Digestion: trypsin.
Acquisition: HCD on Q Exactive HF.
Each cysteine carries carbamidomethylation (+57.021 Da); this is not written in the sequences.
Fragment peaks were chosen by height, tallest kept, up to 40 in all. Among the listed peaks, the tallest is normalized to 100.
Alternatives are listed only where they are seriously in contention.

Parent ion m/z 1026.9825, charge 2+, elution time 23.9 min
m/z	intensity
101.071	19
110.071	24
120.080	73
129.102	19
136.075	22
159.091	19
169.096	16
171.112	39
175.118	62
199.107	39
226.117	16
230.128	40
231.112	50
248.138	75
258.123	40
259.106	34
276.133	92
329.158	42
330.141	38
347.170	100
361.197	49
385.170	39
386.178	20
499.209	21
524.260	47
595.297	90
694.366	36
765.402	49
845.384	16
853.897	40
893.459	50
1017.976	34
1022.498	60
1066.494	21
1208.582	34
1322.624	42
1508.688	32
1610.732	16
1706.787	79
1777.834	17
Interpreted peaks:
  175.118 y1 +R
  361.197 y2 +W
  524.260 y3 +Y
  595.297 y4 +A
  694.366 y5 +V
  765.402 y6 +A
  893.459 y7 +Q
  1022.498 y8 +E
  1208.582 y9 +W
  1322.624 y10 +N
  1508.688 y12 +GE
  1706.787 y14 +PT
  853.897 y14(2+)
  1777.834 y15 +A
  276.133 b2 +QF
  347.170 b3 +A
  845.384 b8
  258.123 b2-H2O
  259.106 b2-NH3
  329.158 b3-H2O
  330.141 b3-NH3
  101.071 a1
  248.138 a2
  1017.976 parent-H2O(2+)
  169.096 int(AP)
  171.112 int(AV)
  199.107 int(PT)
  385.170 int(PTGE)
  120.080 immonium F
  136.075 immonium Y
  159.091 immonium W
Possible identities:
- QFAPTGENWEQAVAYWR - 0.99
Chemical formula: C95H129N25O27; Theoretical neutral mass: 2051.9490 Da; Precursor neutral mass: 2051.950 Da